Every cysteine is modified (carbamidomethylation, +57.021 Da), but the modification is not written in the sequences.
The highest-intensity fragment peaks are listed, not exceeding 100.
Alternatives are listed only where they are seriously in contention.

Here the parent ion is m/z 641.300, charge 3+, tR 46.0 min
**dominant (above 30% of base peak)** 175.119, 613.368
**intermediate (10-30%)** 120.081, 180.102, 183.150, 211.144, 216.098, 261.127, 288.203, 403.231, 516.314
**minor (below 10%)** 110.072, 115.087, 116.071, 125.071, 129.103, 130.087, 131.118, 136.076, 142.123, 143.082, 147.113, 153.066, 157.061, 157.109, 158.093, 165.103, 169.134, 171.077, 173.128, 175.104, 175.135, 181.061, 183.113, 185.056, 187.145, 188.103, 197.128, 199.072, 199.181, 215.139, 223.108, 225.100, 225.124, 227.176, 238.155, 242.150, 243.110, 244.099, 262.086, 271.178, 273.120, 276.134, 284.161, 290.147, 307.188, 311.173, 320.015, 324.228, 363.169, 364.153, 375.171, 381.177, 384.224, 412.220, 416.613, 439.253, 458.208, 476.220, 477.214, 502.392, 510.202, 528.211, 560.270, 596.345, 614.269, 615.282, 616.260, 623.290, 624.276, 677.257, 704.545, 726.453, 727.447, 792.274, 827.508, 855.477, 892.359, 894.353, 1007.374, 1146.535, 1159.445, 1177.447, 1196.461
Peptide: SQSSHSYDDSTLPLIDR with an M+1 precursor, 90%
Theoretical neutral mass: 1919.8861 Da | Intensity explained: 59% | Backbone bonds with an ion: 9 of 16 | Protein's organism: Homo sapiens | Observed mass: 1920.878 Da (M+1 peak)
Matched peaks: imm. H 110.072, imm. Y 136.076, y1-18 157.109, y1-17 158.093, y1 175.119, int(LP-28) 183.150, int(TL-28) 187.145, a2 188.103, int(TL-18) 197.128, b2-17 199.072, int(LI-28) 199.181, int(LP) 211.144, int(TL) 215.139, b2 216.098, int(SH) 225.100, int(LI) 227.176, y2-17 273.120, y2 290.147, y5^2 307.188, int(LPL) 324.228, y3 403.231, int(PLID) 439.253, y4 516.314, y5-17 596.345, y5 613.368, y6 726.453, y7 827.508, b9 1007.374, b11-18 1177.447

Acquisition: Sample organism: Homo sapiens. Digestion enzyme: trypsin. Frag. method: HCD.